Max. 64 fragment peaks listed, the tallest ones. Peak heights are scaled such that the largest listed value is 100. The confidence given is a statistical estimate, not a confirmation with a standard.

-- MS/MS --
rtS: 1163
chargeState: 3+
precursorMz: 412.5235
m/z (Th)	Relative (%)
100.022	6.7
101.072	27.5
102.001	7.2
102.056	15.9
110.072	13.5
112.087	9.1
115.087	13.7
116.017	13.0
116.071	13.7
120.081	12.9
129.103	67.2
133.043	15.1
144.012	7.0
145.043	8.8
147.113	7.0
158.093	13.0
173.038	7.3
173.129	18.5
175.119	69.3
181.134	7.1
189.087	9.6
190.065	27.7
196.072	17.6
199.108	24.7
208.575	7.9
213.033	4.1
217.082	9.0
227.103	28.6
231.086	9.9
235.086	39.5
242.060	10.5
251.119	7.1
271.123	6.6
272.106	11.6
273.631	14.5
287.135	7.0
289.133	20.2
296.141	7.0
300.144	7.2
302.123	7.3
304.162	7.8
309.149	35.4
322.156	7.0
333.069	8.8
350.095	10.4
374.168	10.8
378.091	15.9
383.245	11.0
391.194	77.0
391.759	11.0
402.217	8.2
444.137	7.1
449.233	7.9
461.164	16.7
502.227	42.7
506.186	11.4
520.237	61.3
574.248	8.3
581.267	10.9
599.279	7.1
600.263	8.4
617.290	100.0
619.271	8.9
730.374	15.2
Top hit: [+57.0215]-C[+57.0215]C[+57.0215]KLPESER
Assignment confidence: 90%
Not ruled out: none
Modifications: carbamidomethylation on the N-terminus, carbamidomethylation on C1 and carbamidomethylation on C2; Molecular formula: C48H82N16O18S2; Error: +4.2 ppm; Matched intensity: 59%; Backbone bonds with an ion: 7 of 8; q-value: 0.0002; Precursor neutral mass: 1234.549 Da; Residues the ladder does not order: C1-C2
Assigned peaks: 102.056 imm(E), 112.087 imm(R-NH3), 133.043 imm(C(cam)), 158.093 y(1)-NH3, 175.119 y(1), 189.087 ES-CO internal, 190.065 a(1), 199.108 PE-CO internal, 217.082 ES internal, 227.103 PE internal, 287.135 y(2)-NH3, 289.133 C[+57.0215]K internal, 300.144 y(5)-H2O++, 304.162 y(2), 309.149 y(5)++, 350.095 a(2), 374.168 y(3)-NH3, 378.091 b(2), 391.194 y(3), 402.217 C[+57.0215]KL internal, 502.227 y(4)-H2O, 506.186 b(3), 520.237 y(4), 599.279 y(5)-H2O, 600.263 y(5)-NH3, 617.290 y(5), 619.271 b(4), 730.374 y(6)

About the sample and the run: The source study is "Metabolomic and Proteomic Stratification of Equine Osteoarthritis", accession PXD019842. Sample origin: Equus caballus. Sample conditions: material: synovial fluid; extract: native (no depletion). Proteins were subjected to digestion with trypsin. Source instrument: Q Exactive.